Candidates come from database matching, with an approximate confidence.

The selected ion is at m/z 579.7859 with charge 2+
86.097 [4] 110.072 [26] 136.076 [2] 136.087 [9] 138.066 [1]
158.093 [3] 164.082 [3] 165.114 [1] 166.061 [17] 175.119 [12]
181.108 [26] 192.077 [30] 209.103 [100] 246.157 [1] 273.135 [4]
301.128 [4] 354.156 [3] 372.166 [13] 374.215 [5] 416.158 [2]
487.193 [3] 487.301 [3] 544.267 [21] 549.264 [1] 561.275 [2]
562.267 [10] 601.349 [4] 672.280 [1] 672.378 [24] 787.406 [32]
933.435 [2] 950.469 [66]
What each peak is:
m/z 86.10: L/I immonium
m/z 110.07: H immonium
m/z 136.08: Y immonium
m/z 158.09: y1-NH3+
m/z 175.12: y1+
m/z 181.11: a2+
m/z 209.10: b2+
m/z 246.16: y2+
m/z 273.14: internal-HY-CO
m/z 301.13: internal-HY
m/z 354.16: b3-H2O+
m/z 372.17: b3+
m/z 374.22: y4+
m/z 416.16: internal-HYD
m/z 487.19: b4+
m/z 487.30: y5+
m/z 544.27: y10++
m/z 672.28: b6+
m/z 672.38: y7+
m/z 787.41: y8+
m/z 933.44: y9-NH3+
m/z 950.47: y9+
Putative IDs:
1. AHYDANIGAAR | 99%
Formula: C49H75N17O16
Monoisotopic mass: 1157.5578 Da
Matched intensity: 82%
Residues the ladder does not order: A5-N6, G8-A9

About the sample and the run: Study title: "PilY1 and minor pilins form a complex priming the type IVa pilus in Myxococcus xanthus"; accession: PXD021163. The specimen is from Myxococcus xanthus DK 1622. Sample conditions: strain: DK1622 derivative. Digestion enzyme: trypsin. Note that the instrument was Q Exactive.